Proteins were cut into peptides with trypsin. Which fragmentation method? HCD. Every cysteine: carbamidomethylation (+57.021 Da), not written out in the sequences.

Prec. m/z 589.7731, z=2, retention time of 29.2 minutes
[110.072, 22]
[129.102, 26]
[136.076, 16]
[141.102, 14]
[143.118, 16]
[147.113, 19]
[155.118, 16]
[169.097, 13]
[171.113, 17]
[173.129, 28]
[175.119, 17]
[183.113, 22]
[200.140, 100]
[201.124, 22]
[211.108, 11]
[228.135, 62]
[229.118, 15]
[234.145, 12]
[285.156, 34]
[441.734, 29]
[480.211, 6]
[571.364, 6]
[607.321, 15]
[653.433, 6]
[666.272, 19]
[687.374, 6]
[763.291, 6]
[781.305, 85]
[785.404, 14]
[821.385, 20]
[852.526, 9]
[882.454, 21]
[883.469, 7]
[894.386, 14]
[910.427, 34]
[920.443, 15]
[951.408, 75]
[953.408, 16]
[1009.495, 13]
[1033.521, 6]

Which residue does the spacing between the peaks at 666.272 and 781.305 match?
Observed 115.033, residue mass 115.027, matched to asparagine (N) with deamidation.

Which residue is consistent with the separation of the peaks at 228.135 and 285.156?
The peaks are 57.021 apart, matching glycine (G) with residue mass 57.021.

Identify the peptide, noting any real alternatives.
NLGIN(deam)GEDMSK
Confidence: 99%

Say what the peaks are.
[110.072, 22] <none>
[129.102, 26] <y1-H2O+>
[136.076, 16] <none>
[141.102, 14] <none>
[143.118, 16] <LG-CO internal>
[147.113, 19] <y1+>
[155.118, 16] <none>
[169.097, 13] <none>
[171.113, 17] <LG internal>
[173.129, 28] <none>
[175.119, 17] <none>
[183.113, 22] <none>
[200.140, 100] <a2+>
[201.124, 22] <IN(deam)-CO internal>
[211.108, 11] <b2-NH3+>
[228.135, 62] <b2+>
[229.118, 15] <IN(deam) internal>
[234.145, 12] <y2+>
[285.156, 34] <b3+>
[441.734, 29] <none>
[480.211, 6] <y4+>
[571.364, 6] <none>
[607.321, 15] <none>
[653.433, 6] <none>
[666.272, 19] <y6+>
[687.374, 6] <none>
[763.291, 6] <y7-H2O+>
[781.305, 85] <y7+>
[785.404, 14] <none>
[821.385, 20] <none>
[852.526, 9] <none>
[882.454, 21] <none>
[883.469, 7] <none>
[894.386, 14] <y8+>
[910.427, 34] <none>
[920.443, 15] <none>
[951.408, 75] <y9+>
[953.408, 16] <none>
[1009.495, 13] <none>
[1033.521, 6] <none>